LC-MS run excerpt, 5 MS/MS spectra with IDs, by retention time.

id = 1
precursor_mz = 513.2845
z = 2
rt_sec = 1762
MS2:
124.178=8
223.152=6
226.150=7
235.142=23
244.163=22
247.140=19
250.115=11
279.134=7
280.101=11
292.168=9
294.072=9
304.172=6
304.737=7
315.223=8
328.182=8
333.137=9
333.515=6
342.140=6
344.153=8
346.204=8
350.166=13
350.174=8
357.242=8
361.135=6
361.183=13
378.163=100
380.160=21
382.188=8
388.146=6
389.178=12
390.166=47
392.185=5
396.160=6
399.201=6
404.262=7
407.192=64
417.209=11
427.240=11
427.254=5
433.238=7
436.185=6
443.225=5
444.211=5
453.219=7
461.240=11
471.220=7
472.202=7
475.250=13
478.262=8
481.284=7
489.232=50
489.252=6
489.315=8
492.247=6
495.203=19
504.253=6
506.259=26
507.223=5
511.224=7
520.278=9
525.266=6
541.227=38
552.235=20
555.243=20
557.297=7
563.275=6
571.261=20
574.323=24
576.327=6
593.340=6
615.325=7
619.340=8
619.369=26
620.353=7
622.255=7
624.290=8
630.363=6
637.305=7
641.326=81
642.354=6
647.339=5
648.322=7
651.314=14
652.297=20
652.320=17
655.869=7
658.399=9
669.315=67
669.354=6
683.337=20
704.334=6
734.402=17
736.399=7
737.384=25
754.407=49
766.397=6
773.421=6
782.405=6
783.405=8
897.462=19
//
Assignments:
244.163: y2 +PK
357.242: y3 +I
619.369: y5 +VY
734.402: y6 +D
897.462: y7 +Y
292.168: b2 +KY
407.192: b3 +D
506.259: b4 +V
669.315: b5 +Y
782.405: b6 +I
389.178: b3-H2O
390.166: b3-NH3
489.232: b4-NH3
651.314: b5-H2O
652.297: b5-NH3
478.262: a4
641.326: a5
754.407: a6
378.163: int YDV
541.227: int YDVY
Likeliest peptide: KYDVYIPK, high
Intensity explained: 48%; Observed mass: 1024.554 Da; Order not fixed by the main ion series: P7-K8

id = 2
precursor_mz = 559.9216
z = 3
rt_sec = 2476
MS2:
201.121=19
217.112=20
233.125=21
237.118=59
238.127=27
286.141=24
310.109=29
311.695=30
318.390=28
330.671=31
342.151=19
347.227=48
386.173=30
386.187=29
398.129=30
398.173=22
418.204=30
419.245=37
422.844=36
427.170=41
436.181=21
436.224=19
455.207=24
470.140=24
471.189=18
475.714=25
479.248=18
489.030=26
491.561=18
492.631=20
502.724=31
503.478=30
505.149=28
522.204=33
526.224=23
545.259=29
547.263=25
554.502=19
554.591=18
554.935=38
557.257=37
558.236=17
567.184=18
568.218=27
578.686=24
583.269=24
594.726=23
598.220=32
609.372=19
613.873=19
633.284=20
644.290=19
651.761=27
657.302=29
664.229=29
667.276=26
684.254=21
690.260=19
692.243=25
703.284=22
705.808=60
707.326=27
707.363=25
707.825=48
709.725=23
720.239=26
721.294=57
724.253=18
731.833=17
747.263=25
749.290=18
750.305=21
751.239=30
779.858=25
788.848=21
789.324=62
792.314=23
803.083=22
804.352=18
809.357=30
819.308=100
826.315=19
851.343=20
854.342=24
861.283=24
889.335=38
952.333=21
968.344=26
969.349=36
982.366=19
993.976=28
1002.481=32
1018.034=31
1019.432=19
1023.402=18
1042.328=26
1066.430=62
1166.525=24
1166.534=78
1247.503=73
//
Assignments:
347.227: y3 +LSK
609.372: y5 +YV
583.269: y10 2+
788.848: y13 2+ +YTF
707.326: b6
982.366: b8 +DC[+57.0215]
779.858: y13-H2O 2+
Likeliest peptide: TYTFHGDC[+57.0215]SYVLSK, fairly high
Intensity explained: 6%; Observed mass: 1676.743 Da; Order not fixed by the main ion series: Y2-F4, H5-G6, D7-C8, Y10-V11, L12-K14

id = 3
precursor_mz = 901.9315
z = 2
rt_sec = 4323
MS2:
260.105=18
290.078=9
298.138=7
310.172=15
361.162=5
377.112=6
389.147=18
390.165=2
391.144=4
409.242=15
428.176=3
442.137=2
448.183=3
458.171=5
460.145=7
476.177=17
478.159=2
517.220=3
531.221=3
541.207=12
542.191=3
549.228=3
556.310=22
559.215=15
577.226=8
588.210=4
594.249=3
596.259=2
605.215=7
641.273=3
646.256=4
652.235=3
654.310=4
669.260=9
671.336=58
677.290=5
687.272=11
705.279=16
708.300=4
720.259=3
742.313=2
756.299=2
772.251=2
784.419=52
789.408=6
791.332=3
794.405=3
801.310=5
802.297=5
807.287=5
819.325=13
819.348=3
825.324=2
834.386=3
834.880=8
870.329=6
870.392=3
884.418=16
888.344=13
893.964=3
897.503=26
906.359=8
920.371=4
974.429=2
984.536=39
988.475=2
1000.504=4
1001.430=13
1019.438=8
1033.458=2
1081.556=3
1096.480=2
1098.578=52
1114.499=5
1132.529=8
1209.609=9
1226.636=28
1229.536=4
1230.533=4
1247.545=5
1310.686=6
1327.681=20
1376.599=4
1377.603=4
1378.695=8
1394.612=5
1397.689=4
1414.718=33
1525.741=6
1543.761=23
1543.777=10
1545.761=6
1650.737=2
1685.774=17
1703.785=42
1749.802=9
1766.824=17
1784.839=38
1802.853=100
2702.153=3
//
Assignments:
310.172: y2 +YK
409.242: y3 +V
556.310: y4 +F
671.336: y5 +D
784.419: y6 +I
1019.438: b9
1132.529: b10 +I
1247.545: b11 +D
1394.612: b12 +F
654.310: y5-NH3
1001.430: b9-H2O
1229.536: b11-H2O
1230.533: b11-NH3
1376.599: b12-H2O
1377.603: b12-NH3
1802.853: precursor
Likeliest peptide: AC[+57.0215]ETEVNSKIDFVYK, fairly high
Intensity explained: 30%; Observed mass: 1801.848 Da; Order not fixed by the main ion series: A1-K9, Y14-K15

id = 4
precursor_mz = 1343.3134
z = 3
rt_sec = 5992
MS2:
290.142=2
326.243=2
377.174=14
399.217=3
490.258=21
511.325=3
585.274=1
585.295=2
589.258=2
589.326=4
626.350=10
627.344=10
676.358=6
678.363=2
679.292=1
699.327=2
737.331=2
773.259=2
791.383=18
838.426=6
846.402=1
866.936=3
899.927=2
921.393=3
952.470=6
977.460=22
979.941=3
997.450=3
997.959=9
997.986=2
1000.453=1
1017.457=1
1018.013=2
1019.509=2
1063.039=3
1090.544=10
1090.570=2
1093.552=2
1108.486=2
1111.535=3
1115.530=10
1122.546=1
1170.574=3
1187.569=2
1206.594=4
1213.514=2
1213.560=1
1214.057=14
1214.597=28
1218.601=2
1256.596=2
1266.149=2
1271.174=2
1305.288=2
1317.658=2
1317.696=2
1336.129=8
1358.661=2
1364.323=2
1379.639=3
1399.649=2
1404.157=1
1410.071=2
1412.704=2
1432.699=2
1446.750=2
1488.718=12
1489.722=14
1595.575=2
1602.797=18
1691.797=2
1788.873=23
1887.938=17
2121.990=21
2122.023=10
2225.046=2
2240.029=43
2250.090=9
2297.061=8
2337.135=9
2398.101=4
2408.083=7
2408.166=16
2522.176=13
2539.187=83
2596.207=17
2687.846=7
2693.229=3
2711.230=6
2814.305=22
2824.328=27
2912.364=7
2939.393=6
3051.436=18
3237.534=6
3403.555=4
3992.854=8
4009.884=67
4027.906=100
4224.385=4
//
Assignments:
290.142: y2 +DR
377.174: y3 +S
490.258: y4 +L
589.326: y5 +V
676.358: y6 +S
791.383: y7 +D
977.460: y8 +W
1090.544: y9 +L
1317.696: y11 +IN
1432.699: y12 +D
1489.722: y13 +G
1602.797: y14 +I
1788.873: y16 +GE
1887.938: y17 +V
1018.013: y18 2+ +F
2122.023: y19 +S
2250.090: y20 +Q
2337.135: y21 +S
2408.166: y22 +A
2814.305: y26
326.243: b3 +VII
511.325: b5 +GQ
626.350: b6 +D
838.426: b8 +PD
952.470: b9 +N
1115.530: b10 +Y
1214.597: b11 +V
1358.661: b13 +GS
1691.797: b16 +FDA
2240.029: b21
2297.061: b22 +G
2539.187: b24 +EI
2596.207: b25 +G
2711.230: b26 +D
2824.328: b27 +I
3051.436: b29 +NL
3237.534: b30 +W
1187.569: y10-NH3
1488.718: b14-NH3
2408.083: b23-H2O
2522.176: b24-NH3
2693.229: b26-H2O
4027.906: precursor
589.258: int PDNYV
Likeliest peptide: VIIGQDPDNYVGSFDASQSFVGEIGDINLWDSVLSDR, high
Intensity explained: 72%; Observed mass: 4026.918 Da; Order not fixed by the main ion series: V1-I3, G4-Q5, P7-D8, G12-S13, F14-D15, D36-R37

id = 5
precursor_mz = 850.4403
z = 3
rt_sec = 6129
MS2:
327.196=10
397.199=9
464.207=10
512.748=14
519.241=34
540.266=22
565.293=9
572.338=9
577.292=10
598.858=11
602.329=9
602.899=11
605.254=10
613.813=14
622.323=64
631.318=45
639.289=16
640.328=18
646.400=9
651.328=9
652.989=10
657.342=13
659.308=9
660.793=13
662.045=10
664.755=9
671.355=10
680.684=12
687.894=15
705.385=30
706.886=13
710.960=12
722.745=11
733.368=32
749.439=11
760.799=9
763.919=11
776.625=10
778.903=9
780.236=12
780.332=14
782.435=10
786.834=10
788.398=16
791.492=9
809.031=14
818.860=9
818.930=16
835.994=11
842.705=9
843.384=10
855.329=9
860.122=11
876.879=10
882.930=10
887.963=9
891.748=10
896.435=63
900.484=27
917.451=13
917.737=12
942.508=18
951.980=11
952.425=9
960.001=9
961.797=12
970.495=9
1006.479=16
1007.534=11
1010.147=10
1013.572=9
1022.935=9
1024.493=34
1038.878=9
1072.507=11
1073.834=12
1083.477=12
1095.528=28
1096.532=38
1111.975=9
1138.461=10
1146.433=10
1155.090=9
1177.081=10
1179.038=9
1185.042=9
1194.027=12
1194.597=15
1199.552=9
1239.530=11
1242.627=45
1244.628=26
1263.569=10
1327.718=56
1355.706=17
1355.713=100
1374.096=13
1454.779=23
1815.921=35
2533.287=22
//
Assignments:
519.241: y5
733.368: y7 +TI
896.435: y8 +Y
1024.493: y9 +Q
512.748: y9 2+
1095.528: y10 +A
1194.597: y11 +V
640.328: b6
900.484: b8 +FL
1013.572: b9 +L
1242.627: b11 +DN
1355.713: b12 +I
1454.779: b13 +V
1006.479: y9-H2O
622.323: b6-H2O
818.930: b15-NH3 2+
1007.534: b18-NH3 2+
1327.718: a12
1096.532: y10 isotope
Likeliest peptide: KDPEGLFLLDNIVAQYTIAEDGK, fairly high
Intensity explained: 39%; Observed mass: 2548.299 Da; Order not fixed by the main ion series: K1-L6, F7-L8, D10-N11, T17-I18, A19-K23

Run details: The digestion used trypsin. Spectra from timsTOF Pro.